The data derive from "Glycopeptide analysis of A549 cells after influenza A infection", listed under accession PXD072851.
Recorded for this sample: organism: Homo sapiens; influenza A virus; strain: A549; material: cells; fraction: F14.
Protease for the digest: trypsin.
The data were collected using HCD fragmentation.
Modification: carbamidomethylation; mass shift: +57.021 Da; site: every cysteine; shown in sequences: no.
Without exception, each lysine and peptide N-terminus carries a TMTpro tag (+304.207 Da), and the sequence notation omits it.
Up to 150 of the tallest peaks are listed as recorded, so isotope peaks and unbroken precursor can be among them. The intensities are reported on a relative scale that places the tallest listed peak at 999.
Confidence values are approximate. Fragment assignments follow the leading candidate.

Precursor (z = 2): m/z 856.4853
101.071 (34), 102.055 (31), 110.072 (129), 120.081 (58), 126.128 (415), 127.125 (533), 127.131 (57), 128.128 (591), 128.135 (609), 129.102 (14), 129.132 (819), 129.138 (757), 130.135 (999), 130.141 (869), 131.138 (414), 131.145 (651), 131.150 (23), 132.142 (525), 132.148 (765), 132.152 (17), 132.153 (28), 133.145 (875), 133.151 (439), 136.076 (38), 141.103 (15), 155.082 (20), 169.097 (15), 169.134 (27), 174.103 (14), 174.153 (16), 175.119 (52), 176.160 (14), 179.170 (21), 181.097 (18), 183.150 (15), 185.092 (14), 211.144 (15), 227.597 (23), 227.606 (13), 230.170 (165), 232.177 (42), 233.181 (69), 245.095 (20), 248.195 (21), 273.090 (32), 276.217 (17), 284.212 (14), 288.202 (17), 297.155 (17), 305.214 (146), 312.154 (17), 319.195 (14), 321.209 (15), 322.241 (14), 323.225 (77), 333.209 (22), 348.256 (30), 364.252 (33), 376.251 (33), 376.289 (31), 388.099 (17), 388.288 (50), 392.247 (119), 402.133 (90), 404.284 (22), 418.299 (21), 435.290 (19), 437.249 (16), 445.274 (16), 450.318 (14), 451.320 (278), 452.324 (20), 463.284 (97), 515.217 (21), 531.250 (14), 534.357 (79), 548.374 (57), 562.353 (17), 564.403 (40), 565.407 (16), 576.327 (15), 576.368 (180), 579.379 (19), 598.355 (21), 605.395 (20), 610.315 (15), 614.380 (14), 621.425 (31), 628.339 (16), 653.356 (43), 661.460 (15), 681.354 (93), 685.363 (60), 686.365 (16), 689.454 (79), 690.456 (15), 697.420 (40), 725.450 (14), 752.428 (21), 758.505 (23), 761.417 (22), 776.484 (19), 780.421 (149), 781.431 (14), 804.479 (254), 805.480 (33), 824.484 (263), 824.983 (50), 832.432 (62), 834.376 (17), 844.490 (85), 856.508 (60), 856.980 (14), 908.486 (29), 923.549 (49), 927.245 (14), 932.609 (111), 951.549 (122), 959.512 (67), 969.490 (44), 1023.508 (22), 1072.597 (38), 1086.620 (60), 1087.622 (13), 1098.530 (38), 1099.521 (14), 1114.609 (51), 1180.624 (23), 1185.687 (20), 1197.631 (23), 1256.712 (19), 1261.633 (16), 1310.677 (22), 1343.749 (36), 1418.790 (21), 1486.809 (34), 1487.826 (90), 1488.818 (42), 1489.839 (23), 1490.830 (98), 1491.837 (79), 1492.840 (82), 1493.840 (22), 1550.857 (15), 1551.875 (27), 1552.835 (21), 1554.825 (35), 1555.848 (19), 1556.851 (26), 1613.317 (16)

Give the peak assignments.
mz,ion
451.32,y1 +K
598.36,y2 +M[Oxidation]
761.42,y3 +Y
908.49,y4 +F
1023.51,y5 +D
392.25,b1 +S
463.28,b2 +A
576.37,b3 +L
689.45,b4 +L
804.48,b5 +D
951.55,b6 +F
1114.61,b7 +Y
534.36,y2-CH4SO
697.42,y3-CH4SO
844.49,y4-CH4SO
959.51,y5-CH4SO
1072.60,y6-CH4SO
1185.69,y7-CH4SO
445.27,b2-H2O
364.25,a1
435.29,a2
548.37,a3
661.46,a4
776.48,a5
923.55,a6
1086.62,a7
824.48,precursor-CH4SO^2
120.08,Imm-F
136.08,Imm-Y
305.21,tag ion
126.13,reporter ion
127.13,reporter ion
127.13,reporter ion
128.13,reporter ion
128.14,reporter ion
129.13,reporter ion
129.14,reporter ion
130.14,reporter ion
130.14,reporter ion
131.14,reporter ion
131.15,reporter ion
131.15,reporter ion
132.14,reporter ion
132.15,reporter ion
132.15,reporter ion
132.15,reporter ion
133.15,reporter ion
133.15,reporter ion
452.32,y1 iso1
690.46,b4 iso1
805.48,b5 iso1
824.98,precursor-CH4SO^2 iso1
1087.62,a7 iso1

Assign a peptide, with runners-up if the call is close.
SALLDFYM[Oxidation]K
ID confidence: near certain

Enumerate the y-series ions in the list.
y1, y2, y3, y4 and y5.

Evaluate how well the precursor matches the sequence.
That is an error of +2.8 ppm, since the calculated m/z is 856.4829.

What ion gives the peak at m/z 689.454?
The peak at m/z 689.454 is assigned to b4, which represents the first 4 residues (SALL), charge 1+.

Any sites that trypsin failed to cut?
Zero missed sites.